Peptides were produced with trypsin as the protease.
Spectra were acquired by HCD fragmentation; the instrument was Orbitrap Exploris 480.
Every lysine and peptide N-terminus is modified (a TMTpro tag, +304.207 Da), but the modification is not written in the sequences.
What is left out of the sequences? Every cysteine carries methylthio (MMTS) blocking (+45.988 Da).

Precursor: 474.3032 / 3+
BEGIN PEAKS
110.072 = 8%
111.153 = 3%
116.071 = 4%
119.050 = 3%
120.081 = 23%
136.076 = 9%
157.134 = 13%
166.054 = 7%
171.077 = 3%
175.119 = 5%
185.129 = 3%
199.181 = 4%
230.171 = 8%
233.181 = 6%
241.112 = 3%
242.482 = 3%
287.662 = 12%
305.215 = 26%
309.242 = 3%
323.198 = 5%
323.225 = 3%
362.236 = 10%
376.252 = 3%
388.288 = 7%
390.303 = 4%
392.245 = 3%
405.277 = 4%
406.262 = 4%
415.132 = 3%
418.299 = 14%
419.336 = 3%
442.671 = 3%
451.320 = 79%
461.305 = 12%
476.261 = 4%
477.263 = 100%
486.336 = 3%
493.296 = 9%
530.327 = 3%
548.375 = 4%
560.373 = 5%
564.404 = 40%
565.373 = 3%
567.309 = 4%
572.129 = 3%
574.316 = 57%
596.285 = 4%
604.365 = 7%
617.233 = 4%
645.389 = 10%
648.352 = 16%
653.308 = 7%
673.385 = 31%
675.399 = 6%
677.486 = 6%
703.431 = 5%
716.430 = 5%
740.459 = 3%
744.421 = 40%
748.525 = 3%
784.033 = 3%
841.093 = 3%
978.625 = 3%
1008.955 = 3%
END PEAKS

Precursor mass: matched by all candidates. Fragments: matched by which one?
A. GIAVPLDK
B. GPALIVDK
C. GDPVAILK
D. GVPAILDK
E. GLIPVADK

GDPVAILK, listed as C. The matched b and y ions number 2 for A, 3 for B, 9 for C, 3 for D and 2 for E.

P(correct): 99%
Peak annotations: 451.320 -> y1, 564.404 -> y2, 677.486 -> y3, 748.525 -> y4, 362.236 -> b1, 477.263 -> b2, 574.316 -> b3, 673.385 -> b4, 744.421 -> b5, 645.389 -> a4, 716.430 -> a5, 157.134 -> AI-CO internal, 185.129 -> AI internal, 305.215 -> intact tag